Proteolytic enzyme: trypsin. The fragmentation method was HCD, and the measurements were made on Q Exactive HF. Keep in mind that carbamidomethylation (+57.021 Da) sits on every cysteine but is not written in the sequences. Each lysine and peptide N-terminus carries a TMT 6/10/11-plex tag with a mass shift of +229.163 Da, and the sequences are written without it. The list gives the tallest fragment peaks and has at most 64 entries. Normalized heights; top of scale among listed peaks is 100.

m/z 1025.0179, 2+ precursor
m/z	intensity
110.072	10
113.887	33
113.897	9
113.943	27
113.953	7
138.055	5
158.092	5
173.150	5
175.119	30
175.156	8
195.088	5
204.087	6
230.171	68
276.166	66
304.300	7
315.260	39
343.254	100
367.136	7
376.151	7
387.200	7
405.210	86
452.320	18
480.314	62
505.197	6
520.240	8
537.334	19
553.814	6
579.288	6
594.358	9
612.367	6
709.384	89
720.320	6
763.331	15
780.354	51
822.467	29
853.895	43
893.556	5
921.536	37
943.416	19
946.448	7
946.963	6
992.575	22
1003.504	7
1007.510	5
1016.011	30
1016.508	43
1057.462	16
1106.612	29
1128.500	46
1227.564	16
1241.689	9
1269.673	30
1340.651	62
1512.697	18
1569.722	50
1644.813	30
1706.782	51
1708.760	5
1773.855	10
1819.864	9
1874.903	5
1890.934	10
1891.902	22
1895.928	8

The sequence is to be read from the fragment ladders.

The neutral mass is 2048.021 Da for the 2+ precursor at m/z 1025.0179.

y series read C-terminus first; origin at water plus a proton (19.018):
y1 175.119: +156.101 = R
y2 276.166: +101.047 = T
y3 405.210: +129.044 = E
y4 520.240: +115.030 = D
y6 780.354: +260.114 = maybe L/I + M(+15.99), or P + Y; order not shown
y7 943.416: +163.062 = Y
y8 1057.462: +114.046 = N
y9 1128.500: +71.038 = A
y10 1227.564: +99.064 = V
y11 1340.651: +113.087 = L/I
y13 1512.697: +172.046 = maybe D + G; order not shown
y14 1569.722: +57.025 = G
y15 1706.782: +137.060 = H
Last y ion to MH+: 342.25 = L/I with the terminal +229.16

b ions read from the N-terminal end; the starting point is a proton (1.007):
b1 343.254: +342.247 = L/I with the terminal +229.16
b2 480.314: +137.060 = H
b3 537.334: +57.020 = G
b4 594.358: +57.024 = G
b5 709.384: +115.026 = D
b6 822.467: +113.083 = L/I
b7 921.536: +99.069 = V
b8 992.575: +71.039 = A
b9 1106.612: +114.037 = N
b10 1269.673: +163.061 = Y
b 1644.813: +375.140 = a gap (residues unknown)
b 1773.855: +129.042 = E
b 1874.903: +101.048 = T
Delta mass, final b ion to full peptide (MH+ minus water): 156.11 = R

Result: LHGGDLVANY<260.114>DETR, incomplete where a mass is shown. I and L are not distinguished.

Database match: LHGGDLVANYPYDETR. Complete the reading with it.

260.114 = PY (calculated 260.116)
Peptide mass: 2048.017 Da (calculated).

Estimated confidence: 99%
Labelled peaks:
| m/z | ion |
|---|---|
| 175.119 | y1 |
| 276.166 | y2 |
| 405.210 | y3 |
| 520.240 | y4 |
| 780.354 | y6 |
| 943.416 | y7 |
| 1057.462 | y8 |
| 1128.500 | y9 |
| 1227.564 | y10 |
| 1340.651 | y11 |
| 1512.697 | y13 |
| 1569.722 | y14 |
| 1706.782 | y15 |
| 853.895 | y15 2+ |
| 343.254 | b1 |
| 480.314 | b2 |
| 537.334 | b3 |
| 594.358 | b4 |
| 709.384 | b5 |
| 822.467 | b6 |
| 921.536 | b7 |
| 992.575 | b8 |
| 1106.612 | b9 |
| 553.814 | b9 2+ |
| 1269.673 | b10 |
| 1644.813 | b13 |
| 1773.855 | b14 |
| 1874.903 | b15 |
| 158.092 | y1-NH3 |
| 387.200 | y3-H2O |
| 763.331 | y6-NH3 |
| 315.260 | a1 |
| 452.320 | a2 |
| 1241.689 | a10 |
| 1016.011 | parent-H2O 2+ |
| 1016.508 | parent-NH3 2+ |
| 195.088 | internal HG |
| 367.136 | internal HGGD |
| 376.151 | internal PYD |
| 110.072 | H immonium |
| 230.171 | cleaved tag |